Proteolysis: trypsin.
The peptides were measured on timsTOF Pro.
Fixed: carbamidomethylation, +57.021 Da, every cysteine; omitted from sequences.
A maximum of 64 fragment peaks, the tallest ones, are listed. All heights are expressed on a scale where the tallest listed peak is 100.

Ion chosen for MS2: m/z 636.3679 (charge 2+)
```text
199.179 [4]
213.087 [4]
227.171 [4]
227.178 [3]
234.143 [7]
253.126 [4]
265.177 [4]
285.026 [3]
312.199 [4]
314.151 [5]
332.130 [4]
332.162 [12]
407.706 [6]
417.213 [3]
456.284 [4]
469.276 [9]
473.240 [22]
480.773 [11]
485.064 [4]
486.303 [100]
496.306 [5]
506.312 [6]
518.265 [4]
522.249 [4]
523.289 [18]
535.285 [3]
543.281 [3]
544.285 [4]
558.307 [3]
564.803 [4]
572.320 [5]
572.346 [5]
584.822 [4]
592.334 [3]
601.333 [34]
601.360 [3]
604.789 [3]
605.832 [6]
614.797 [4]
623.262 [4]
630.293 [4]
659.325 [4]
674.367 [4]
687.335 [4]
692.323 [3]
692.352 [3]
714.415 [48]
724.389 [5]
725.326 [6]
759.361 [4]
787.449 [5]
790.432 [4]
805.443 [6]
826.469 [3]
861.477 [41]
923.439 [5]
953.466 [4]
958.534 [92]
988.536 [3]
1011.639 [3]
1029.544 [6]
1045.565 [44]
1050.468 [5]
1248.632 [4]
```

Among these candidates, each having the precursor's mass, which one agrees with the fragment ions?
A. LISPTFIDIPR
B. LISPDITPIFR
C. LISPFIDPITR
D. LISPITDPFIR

The answer is C.

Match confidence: high, 99%
Ion assignments:
199.179 a2
213.087 int DP
227.178 b2
314.151 int SPF-H2O
332.162 int SPF
469.276 y4-NH3
473.240 int PFID
486.303 y4
523.289 y9++
601.333 y5
714.415 y6
861.477 y7
958.534 y8
1045.565 y9